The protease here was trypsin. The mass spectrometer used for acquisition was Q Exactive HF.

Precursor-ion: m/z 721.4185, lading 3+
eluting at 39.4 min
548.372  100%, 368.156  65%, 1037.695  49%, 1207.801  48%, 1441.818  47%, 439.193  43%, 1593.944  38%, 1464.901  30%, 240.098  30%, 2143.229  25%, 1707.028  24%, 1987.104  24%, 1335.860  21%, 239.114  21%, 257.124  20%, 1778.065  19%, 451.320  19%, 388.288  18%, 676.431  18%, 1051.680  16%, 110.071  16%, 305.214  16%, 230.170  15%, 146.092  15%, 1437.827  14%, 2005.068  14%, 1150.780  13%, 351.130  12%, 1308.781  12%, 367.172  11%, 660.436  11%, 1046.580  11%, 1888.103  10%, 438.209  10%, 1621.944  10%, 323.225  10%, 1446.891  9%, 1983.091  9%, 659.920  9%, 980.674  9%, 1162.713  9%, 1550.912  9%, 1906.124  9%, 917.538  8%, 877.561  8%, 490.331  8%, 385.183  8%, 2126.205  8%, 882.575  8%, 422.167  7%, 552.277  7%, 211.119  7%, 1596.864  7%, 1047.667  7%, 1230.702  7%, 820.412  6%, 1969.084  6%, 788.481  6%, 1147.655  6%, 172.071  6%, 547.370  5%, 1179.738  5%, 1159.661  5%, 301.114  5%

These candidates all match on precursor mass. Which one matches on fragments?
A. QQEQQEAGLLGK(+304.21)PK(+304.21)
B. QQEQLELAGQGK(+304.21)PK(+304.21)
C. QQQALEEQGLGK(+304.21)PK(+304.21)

Answer C: QQQALEEQGLGK(+304.21)PK(+304.21). How many b and y ions match? 7 for A, 6 for B and 14 for C.

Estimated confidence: high, 99%
Ion assignments:
y2	548.372
b3-NH3	368.156
y4	1037.695
y6	1207.801
b4-NH3	439.193
y9	1593.944
y8	1464.901
b2-NH3	240.098
y10	1707.028
y7	1335.860
b2-H2O	239.114
b2	257.124
y11	1778.065
y1	451.320
whole tag	305.214
y5	1150.780
b3-H2O	367.172
int GLGK(+304.21)	660.436
y12-H2O	1888.103
b4-H2O	438.209
y8-H2O	1446.891
y7-NH3²⁺	659.920
y3	980.674
y12	1906.124
int GK(+304.21)	490.331
b3	385.183
b5-NH3	552.277
b12-H2O	1596.864